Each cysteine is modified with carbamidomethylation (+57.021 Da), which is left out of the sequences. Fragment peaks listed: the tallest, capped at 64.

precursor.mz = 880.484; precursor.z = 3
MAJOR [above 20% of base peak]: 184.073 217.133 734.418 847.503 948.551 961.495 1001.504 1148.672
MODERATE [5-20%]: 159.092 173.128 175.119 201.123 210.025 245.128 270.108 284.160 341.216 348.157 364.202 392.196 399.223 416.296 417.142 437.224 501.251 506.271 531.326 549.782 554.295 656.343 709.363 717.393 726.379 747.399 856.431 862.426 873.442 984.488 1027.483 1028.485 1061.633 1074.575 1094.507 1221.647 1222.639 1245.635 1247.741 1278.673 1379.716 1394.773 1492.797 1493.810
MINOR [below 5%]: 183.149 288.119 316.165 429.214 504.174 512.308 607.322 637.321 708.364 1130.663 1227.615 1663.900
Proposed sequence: APNTGLTAFQPFFVSLTLPYSVIR
Confidence: 98%
PTMs: none
Elemental formula: C126H191N29O33
Monoisotopic mass: 2638.4159 Da
Matched intensity: 58%
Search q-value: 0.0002
Precursor neutral mass: 2638.430 Da
Residues whose order the peaks leave open: A1-L6, T7-A8, P11-F12, P19-I23
Ions assigned: 734.418 y6, 948.551 y8, 1001.504 b10, 1148.672 y10, 847.503 y7, 217.133 int(PF-CO), 175.119 y1, 726.379 b8, 392.196 int(PFF), 984.488 b10-NH3, 245.128 int(PF), 1247.741 y11, 1061.633 y9, 1245.635 b12, 531.326 y9++, 201.123 int(SL), 873.442 b9, 173.128 int(SL-CO), 348.157 int(PYS), 554.295 b6, 717.393 y6-NH3, 1130.663 y10-H2O, 708.364 b8-H2O, 1227.615 b12-H2O

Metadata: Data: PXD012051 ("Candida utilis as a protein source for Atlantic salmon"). The origin of the sample is Salmo salar. Experimental condition: material: blood plasma. Proteins were proteolysed with trypsin. What were the spectra measured on? Q Exactive.